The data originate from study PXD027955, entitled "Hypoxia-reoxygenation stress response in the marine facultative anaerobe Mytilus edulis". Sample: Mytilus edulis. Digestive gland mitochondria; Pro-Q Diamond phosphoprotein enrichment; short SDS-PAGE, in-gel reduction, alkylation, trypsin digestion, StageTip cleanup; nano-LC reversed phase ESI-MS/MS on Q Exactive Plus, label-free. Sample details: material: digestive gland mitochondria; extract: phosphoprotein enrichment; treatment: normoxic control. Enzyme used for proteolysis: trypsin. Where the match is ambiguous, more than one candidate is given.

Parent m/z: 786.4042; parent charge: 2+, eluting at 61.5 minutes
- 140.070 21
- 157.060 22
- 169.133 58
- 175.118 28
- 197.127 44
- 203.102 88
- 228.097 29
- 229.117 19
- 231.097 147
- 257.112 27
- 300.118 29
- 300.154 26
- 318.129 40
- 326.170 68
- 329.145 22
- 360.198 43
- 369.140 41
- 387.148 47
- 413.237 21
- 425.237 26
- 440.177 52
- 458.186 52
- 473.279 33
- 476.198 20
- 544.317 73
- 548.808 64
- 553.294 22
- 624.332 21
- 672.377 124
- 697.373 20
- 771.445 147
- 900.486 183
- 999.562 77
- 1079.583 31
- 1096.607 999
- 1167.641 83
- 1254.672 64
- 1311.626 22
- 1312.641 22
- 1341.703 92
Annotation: 169.133 = internal PV-CO | 175.118 = y_1 | 197.127 = internal PV | 203.102 = a_2 | 229.117 = internal VE | 231.097 = b_2 | 300.118 = b_3-H2O | 318.129 = b_3 | 326.170 = internal PVE | 360.198 = y_3 | 387.148 = b_4-H2O | 425.237 = internal PVEV | 458.186 = b_5-H2O | 473.279 = y_4 | 476.198 = b_5 | 544.317 = y_5 | 548.808 = y_10++ | 553.294 = internal PVEVQ | 624.332 = internal PVEVQA | 672.377 = y_6 | 771.445 = y_7 | 900.486 = y_8 | 999.562 = y_9 | 1079.583 = y_10-NH3 | 1096.607 = y_10 | 1167.641 = y_11 | 1254.672 = y_12 | 1341.703 = y_13
Top candidate: TESSAPVEVQAINAR
P(correct): 0.99
Other possibilities: none
Modifications: none
Chemical formula: C65H110N20O25
Calculated mass: 1570.7951 Da
Protein: glutamate-5-semialdehyde dehydrogenase (MEDL_37735, A0A8S3SSL5)
Organism: Mytilus edulis
Measured neutral mass: 1570.794 Da
Residues the ladder does not order: T1-E2, N13-A14